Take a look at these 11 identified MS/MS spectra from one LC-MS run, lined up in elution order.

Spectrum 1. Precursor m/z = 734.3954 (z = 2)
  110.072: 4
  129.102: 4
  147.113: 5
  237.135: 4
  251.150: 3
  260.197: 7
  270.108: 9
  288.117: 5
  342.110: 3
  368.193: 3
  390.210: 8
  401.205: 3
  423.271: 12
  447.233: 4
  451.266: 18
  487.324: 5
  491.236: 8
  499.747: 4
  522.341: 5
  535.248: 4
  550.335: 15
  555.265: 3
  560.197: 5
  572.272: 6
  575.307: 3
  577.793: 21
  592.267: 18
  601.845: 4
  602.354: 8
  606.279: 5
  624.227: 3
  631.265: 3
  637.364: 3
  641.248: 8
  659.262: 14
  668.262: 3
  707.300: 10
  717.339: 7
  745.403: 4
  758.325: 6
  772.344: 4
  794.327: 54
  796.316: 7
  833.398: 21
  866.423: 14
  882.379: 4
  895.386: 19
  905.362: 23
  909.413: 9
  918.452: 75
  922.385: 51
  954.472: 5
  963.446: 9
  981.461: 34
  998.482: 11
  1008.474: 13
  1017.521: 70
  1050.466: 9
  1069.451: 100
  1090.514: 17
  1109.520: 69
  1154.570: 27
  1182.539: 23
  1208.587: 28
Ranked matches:
- VTLHVSNDDQVIK (prob. 0.99)
Chemical formula: C63H106N18O22
Theoretical neutral mass: 1466.7729 Da
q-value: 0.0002
Order taken from the database: V1-L3, N7-D8
Labelled peaks:
| m/z | ion |
|---|---|
| 918.45 | y8 |
| 1017.52 | y9 |
| 1109.52 | b10 |
| 981.46 | b9 |
| 1208.59 | b11 |
| 1154.57 | y10 |
| 577.79 | y10 2+ |
| 451.27 | b4 |
| 550.34 | b5 |
| 423.27 | a4 |
| 963.45 | b9-H2O |
| 491.24 | b9 2+ |
| 602.35 | y5 |
| 260.20 | y2 |
| 487.32 | y4 |
| 522.34 | a5 |
| 147.11 | y1 |
| 110.07 | imm(H) |
| 129.10 | y1-H2O |
| 237.14 | int(HV) |
| 251.15 | int(LH) |
| 637.36 | b6 |
| 555.27 | b10 2+ |

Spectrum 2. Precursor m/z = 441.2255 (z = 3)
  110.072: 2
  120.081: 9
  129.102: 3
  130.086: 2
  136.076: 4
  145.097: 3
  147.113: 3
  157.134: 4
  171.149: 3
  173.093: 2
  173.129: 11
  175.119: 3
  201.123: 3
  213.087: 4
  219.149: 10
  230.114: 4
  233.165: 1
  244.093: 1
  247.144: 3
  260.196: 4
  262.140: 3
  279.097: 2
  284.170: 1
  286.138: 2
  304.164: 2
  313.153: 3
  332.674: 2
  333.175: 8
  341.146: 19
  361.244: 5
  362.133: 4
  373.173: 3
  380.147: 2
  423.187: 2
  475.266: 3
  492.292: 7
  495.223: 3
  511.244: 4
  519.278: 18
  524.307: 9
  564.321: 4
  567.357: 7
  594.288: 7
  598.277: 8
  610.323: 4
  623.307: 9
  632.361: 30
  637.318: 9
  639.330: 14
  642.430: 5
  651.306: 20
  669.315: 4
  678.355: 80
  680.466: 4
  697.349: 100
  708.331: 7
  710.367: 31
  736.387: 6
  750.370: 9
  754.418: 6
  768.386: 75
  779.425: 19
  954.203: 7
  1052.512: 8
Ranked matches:
- ATPDQVADYTLK (prob. 0.90)
Chemical formula: C58H92N14O21
Theoretical neutral mass: 1320.6561 Da
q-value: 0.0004
Order taken from the database: A1-T2, D4-V6
Labelled peaks:
| m/z | ion |
|---|---|
| 710.37 | y6 |
| 639.33 | y5 |
| 524.31 | y4 |
| 1052.51 | y9 |
| 594.29 | b6-H2O |
| 361.24 | y3 |
| 136.08 | imm(Y) |
| 260.20 | y2 |
| 129.10 | y1-H2O |
| 147.11 | y1 |
| 145.10 | a2 |
| 495.22 | b5-H2O |
| 173.09 | b2 |
| 130.09 | y1-NH3 |

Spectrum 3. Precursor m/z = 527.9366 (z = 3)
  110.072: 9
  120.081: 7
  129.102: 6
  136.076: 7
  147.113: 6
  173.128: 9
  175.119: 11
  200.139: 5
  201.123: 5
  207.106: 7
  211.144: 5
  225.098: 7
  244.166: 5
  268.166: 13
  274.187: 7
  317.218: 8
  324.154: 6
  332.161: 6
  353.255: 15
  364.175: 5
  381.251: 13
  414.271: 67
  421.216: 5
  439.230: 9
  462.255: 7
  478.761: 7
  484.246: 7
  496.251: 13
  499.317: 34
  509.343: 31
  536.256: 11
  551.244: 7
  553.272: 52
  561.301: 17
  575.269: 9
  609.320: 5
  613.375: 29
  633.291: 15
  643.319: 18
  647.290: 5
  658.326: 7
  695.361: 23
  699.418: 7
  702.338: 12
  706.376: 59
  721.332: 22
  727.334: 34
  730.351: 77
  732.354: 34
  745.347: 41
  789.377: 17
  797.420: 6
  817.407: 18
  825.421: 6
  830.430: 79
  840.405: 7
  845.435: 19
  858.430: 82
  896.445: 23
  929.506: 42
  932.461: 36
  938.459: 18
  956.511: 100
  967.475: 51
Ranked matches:
- HSTLNPPEPFSIDK (prob. 0.99)
Chemical formula: C71H108N18O23
Theoretical neutral mass: 1580.7835 Da
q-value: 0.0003
Order taken from the database: H1-S2, T3-L4, P6-E8, S11-D13
Labelled peaks:
| m/z | ion |
|---|---|
| 730.35 | b7-NH3 |
| 706.38 | y6 |
| 553.27 | b5 |
| 817.41 | y7-H2O |
| 439.23 | b4 |
| 110.07 | imm(H) |
| 225.10 | b2 |
| 462.26 | y4 |
| 120.08 | imm(F) |
| 147.11 | y1 |
| 129.10 | y1-H2O |
| 332.16 | int(PFS) |
| 324.15 | int(PPE) |
| 421.22 | b4-H2O |
| 609.32 | y5 |

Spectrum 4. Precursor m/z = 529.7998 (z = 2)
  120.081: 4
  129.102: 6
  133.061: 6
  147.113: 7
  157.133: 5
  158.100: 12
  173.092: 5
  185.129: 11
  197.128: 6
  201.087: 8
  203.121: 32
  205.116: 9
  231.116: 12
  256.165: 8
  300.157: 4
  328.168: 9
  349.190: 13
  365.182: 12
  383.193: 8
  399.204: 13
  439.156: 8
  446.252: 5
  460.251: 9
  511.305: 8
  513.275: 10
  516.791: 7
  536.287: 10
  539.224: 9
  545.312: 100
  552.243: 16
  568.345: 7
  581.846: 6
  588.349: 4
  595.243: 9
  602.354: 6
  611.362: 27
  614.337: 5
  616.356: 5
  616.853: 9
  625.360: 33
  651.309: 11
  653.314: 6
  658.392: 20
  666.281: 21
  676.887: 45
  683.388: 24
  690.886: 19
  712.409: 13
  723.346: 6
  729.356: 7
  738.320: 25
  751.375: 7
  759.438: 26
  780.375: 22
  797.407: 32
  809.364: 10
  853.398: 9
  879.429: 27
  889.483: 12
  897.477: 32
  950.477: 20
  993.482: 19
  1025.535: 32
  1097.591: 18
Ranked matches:
- EAVTIPVMAK (prob. 0.99)
Chemical formula: C47H83N11O14S
Theoretical neutral mass: 1057.5842 Da
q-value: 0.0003
Order taken from the database: E1-A2, P6-V7, M8-A9
Labelled peaks:
| m/z | ion |
|---|---|
| 545.31 | y5 |
| 759.44 | y7 |
| 658.39 | y6 |
| 349.19 | y3 |
| 399.20 | int(PVMA) |
| 328.17 | int(PVM) |
| 201.09 | b2 |
| 383.19 | b4-H2O |
| 147.11 | y1 |
| 129.10 | y1-H2O |
| 173.09 | a2 |
| 300.16 | b3 |

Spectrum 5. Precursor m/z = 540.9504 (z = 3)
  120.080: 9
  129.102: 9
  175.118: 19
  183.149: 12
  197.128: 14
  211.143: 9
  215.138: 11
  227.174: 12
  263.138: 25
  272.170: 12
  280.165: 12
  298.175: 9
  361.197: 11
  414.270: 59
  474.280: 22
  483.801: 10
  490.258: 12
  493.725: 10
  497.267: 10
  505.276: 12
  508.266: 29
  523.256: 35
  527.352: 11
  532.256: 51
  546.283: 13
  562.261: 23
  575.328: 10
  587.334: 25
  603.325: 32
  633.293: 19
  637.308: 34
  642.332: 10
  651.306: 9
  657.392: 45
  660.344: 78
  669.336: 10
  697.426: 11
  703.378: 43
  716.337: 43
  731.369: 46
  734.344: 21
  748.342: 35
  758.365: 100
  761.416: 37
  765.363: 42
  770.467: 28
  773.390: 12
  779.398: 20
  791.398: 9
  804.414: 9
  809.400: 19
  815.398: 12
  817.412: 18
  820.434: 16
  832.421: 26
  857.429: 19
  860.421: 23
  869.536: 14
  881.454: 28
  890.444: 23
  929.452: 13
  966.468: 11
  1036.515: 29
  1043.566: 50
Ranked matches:
- RFGLEGAESM(+15.99)IPGIK (prob. 0.99)
Chemical formula: C71H117N19O22S
Theoretical neutral mass: 1619.8341 Da
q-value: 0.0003
Order taken from the database: R1-G3, A7-E8, S9-M10, P12-K15
Labelled peaks:
| m/z | ion |
|---|---|
| 660.34 | b6 |
| 414.27 | y4 |
| 761.42 | y7 |
| 603.33 | b5 |
| 860.42 | b8 |
| 474.28 | b4 |
| 929.45 | b9-H2O |
| 697.43 | y7-CH4SO |
| 527.35 | y5 |
| 361.20 | b3 |
| 642.33 | b6-H2O |
| 575.33 | a5 |
| 129.10 | y1-H2O |
| 120.08 | imm(F) |

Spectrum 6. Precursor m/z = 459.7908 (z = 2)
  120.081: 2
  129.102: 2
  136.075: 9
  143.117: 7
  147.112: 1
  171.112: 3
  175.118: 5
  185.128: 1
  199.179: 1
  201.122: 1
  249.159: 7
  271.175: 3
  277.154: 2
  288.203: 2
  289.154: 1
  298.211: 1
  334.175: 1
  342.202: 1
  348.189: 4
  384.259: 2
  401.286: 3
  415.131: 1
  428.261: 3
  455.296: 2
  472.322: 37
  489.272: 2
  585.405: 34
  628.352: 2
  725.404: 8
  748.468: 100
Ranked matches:
- AVYIALLR (prob. 0.99)
Chemical formula: C44H75N11O10
Theoretical neutral mass: 917.5698 Da
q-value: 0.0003
Order taken from the database: A1-V2
Labelled peaks:
| m/z | ion |
|---|---|
| 748.47 | y6 |
| 472.32 | y4 |
| 585.41 | y5 |
| 136.08 | imm(Y) |
| 249.16 | int(YI-CO) |
| 143.12 | a2 |
| 175.12 | y1 |
| 348.19 | int(YIA) |
| 401.29 | y3 |
| 171.11 | b2 |
| 271.18 | y2-NH3 |
| 277.15 | int(YI) |
| 455.30 | y4-NH3 |
| 384.26 | y3-NH3 |
| 288.20 | y2 |
| 185.13 | int(IA) |
| 334.18 | b3 |
| 298.21 | int(IAL) |

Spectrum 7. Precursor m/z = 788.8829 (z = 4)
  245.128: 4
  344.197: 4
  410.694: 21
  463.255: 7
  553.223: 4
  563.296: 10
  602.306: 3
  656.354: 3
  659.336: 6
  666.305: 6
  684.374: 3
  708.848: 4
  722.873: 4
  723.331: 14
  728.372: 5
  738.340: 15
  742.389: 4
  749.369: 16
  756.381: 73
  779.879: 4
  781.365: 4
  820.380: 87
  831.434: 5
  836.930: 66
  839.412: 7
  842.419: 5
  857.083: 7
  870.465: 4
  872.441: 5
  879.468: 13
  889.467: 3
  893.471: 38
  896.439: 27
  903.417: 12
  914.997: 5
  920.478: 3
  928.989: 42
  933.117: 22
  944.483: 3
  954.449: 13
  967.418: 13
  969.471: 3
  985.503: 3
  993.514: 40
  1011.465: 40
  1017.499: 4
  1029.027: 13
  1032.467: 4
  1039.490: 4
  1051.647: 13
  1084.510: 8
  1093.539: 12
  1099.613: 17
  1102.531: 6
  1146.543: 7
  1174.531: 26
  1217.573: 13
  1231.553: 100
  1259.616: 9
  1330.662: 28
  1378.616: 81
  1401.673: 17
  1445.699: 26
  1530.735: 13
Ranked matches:
- VKDIAEADFGRLELDLAEAEM(+15.99)PGLM(+15.99)AC(+57.02)R (prob. 0.90)
Chemical formula: C133H218N36O46S3
Theoretical neutral mass: 3151.4988 Da
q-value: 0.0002
Order taken from the database: V1-E6, A7-D8, F9-E13, L14-D15, M25-R28
Labelled peaks:
| m/z | ion |
|---|---|
| 820.38 | y7 |
| 756.38 | y7-CH4SO |
| 836.93 | b15 2+ |
| 928.99 | b17 2+ |
| 993.51 | b18 2+ |
| 893.47 | b16 2+ |
| 410.69 | y7 2+ |
| 723.33 | y6 |
| 1029.03 | b19 2+ |
| 967.42 | y8 |
| 903.42 | y8-CH4SO |
| 1093.54 | b20 2+ |
| 666.31 | y5 |
| 842.42 | b8 |
| 722.87 | b13 2+ |
| 553.22 | y4 |
| 602.31 | y5-CH4SO |
| 656.35 | b6 |
| 920.48 | b17-NH3 2+ |

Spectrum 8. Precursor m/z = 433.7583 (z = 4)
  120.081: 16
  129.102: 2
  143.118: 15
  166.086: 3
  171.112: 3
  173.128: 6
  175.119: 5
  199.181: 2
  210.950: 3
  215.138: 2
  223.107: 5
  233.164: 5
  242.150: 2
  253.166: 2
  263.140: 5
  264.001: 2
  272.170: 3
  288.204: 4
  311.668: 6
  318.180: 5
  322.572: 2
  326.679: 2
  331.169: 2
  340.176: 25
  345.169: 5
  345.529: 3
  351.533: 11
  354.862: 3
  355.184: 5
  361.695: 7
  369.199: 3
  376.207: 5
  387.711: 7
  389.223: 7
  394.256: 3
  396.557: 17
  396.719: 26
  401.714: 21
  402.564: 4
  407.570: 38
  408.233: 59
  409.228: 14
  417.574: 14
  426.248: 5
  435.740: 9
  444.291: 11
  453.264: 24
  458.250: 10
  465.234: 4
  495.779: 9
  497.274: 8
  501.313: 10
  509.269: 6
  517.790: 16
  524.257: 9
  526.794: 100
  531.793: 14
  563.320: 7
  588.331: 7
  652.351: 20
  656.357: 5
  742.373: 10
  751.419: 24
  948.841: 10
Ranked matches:
- SLLLQLAEIVKDHPR (prob. 0.90)
Chemical formula: C78H134N22O22
Theoretical neutral mass: 1731.0043 Da
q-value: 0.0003
Order taken from the database: S1-A7, E8-I9
Labelled peaks:
| m/z | ion |
|---|---|
| 751.42 | y6 |
| 652.35 | y5 |
| 409.23 | y3 |
| 524.26 | y4 |
| 497.27 | y8 2+ |
| 173.13 | a2 |
| 175.12 | y1 |
| 376.21 | y6 2+ |
| 272.17 | y2 |
| 326.68 | y5 2+ |

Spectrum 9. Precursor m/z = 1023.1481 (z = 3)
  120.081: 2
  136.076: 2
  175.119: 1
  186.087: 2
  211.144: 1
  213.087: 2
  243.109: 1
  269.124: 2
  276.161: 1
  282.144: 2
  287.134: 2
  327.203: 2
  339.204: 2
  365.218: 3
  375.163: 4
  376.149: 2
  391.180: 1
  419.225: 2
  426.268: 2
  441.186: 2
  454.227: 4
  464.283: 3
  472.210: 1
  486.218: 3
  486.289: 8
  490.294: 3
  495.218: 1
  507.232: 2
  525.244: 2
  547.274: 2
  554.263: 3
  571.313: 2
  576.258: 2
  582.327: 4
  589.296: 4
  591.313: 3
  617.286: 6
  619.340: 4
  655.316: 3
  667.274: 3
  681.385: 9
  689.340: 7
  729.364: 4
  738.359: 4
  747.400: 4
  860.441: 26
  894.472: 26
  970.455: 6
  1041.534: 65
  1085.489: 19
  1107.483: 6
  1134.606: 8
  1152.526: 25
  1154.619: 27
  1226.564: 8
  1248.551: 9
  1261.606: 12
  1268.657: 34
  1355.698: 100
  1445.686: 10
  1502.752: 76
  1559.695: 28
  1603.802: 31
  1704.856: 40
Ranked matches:
- SGPLVQVPLQDYFPDYYDDSLTLM(+15.99)M(+15.99)K (prob. 0.90)
Chemical formula: C139H207N29O45S2
Theoretical neutral mass: 3066.4242 Da
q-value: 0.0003
Order taken from the database: S1-Q6, P8-D11, Y12-Y16, D19-L21, M24-K26
Labelled peaks:
| m/z | ion |
|---|---|
| 1559.70 | y13-CH4SO |
| 1085.49 | y9 |
| 1248.55 | y10 |
| 681.39 | b7 |
| 1134.61 | b11 |
| 970.46 | y8 |
| 582.33 | b6 |
| 554.26 | y4 |
| 591.31 | y5-CH4SO |
| 655.32 | y5 |
| 441.19 | y3 |
| 136.08 | imm(Y) |
| 269.12 | y4-NH3 2+ |
| 120.08 | imm(F) |

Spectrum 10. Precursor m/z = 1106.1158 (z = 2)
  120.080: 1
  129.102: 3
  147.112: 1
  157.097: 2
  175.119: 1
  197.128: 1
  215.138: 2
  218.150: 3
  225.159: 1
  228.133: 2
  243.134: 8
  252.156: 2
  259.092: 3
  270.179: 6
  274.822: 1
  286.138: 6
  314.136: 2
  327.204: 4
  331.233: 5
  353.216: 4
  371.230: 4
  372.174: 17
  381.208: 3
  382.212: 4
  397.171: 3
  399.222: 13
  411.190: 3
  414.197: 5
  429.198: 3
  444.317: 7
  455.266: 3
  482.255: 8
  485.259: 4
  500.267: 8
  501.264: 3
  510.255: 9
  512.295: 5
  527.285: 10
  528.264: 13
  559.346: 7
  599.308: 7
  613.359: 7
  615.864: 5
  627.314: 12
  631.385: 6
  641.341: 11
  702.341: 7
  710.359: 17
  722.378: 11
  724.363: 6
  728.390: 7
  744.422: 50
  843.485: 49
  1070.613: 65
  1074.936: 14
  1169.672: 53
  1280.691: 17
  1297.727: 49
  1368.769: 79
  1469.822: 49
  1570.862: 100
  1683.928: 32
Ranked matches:
- GVLEEITTAQVNLVNADLLAK (prob. 0.99)
Chemical formula: C97H167N25O33
Theoretical neutral mass: 2210.2158 Da
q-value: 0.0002
Order taken from the database: G1-V2, N12-L13, N15-A16
Labelled peaks:
| m/z | ion |
|---|---|
| 1570.86 | y15 |
| 1368.77 | y13 |
| 1070.61 | y10 |
| 1169.67 | y11 |
| 744.42 | y7 |
| 1297.73 | y12 |
| 843.49 | y8 |
| 1469.82 | y14 |
| 1683.93 | y16 |
| 372.17 | int(LEE) |
| 1280.69 | y12-NH3 |
| 528.26 | b5 |
| 399.22 | b4 |
| 641.34 | b6 |
| 510.26 | b5-H2O |
| 243.13 | int(LE) |
| 500.27 | a5 |
| 613.36 | y6-NH3 |
| 559.35 | y5 |
| 444.32 | y4 |
| 270.18 | b3 |
| 414.20 | int(NADL) |
| 331.23 | y3 |
| 485.26 | int(LEEI) |
| 259.09 | int(EE) |
| 381.21 | b4-H2O |
| 129.10 | a2 |
| 218.15 | y2 |
| 157.10 | b2 |
| 215.14 | int(IT) |
| 228.13 | int(QV) |
| 147.11 | y1 |
| 197.13 | int(IT-H2O) |

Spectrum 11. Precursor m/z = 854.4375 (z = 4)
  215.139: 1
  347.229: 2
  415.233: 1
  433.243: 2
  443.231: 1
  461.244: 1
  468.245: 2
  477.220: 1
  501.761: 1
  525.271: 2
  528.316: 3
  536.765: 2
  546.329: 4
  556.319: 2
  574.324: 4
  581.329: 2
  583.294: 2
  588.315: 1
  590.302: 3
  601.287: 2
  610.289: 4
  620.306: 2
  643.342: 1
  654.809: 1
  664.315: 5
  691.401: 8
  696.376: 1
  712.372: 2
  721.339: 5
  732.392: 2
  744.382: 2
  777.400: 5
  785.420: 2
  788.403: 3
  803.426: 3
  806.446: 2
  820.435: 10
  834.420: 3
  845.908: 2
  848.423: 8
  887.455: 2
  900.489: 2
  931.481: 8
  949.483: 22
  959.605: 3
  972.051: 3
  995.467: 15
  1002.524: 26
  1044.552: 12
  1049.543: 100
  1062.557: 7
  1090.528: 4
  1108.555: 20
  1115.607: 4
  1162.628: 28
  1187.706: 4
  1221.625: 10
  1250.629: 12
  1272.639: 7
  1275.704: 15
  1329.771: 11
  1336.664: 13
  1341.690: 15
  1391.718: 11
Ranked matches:
- VLM(+15.99)TLSAAADTM(+15.99)ALSSLEVDLSTIEEGSTVTVK (prob. 0.90)
Chemical formula: C144H248N34O56S2
Theoretical neutral mass: 3413.7045 Da
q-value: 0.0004
Order taken from the database: V1-T4, S6-A7, A9-T11, M12-L21, S22-T23, G27-V30, T31-K33
Labelled peaks:
| m/z | ion |
|---|---|
| 949.48 | y9 |
| 1044.55 | y10-H2O |
| 1250.63 | y12 |
| 820.44 | y8 |
| 931.48 | y9-H2O |
| 691.40 | y7 |
| 1062.56 | y10 |
| 1090.53 | b11 |
| 546.33 | a5 |
| 574.32 | b5 |
| 803.43 | b8 |
| 732.39 | b7 |
| 556.32 | b5-H2O |
| 347.23 | y3 |
| 433.24 | a4 |
| 785.42 | b8-H2O |
| 443.23 | b4-H2O |
| 461.24 | b4 |
| 215.14 | y4-NH3 2+ |
| 643.34 | b6-H2O |

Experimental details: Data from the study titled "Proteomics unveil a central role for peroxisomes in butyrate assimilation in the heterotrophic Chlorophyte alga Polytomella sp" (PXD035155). The sample comes from Polytomella sp. SAG 198.80. The study asks which metabolic pathways let the non-photosynthetic green alga Polytomella sp. assimilate butyrate, a volatile fatty acid found in dark fermentation effluents. Cells were grown on acetate or butyrate at 1 gC/L, sampled in exponential phase and compared by label-free quantitative proteomics, with three biological replicates per carbon source. Sample details: strain: SAG 198.80; material: cells; medium: HBP medium with butyrate (1 gC/L); time: exponential growth phase. Proteins were cut into peptides with trypsin. The measurements were made on Q Exactive HF.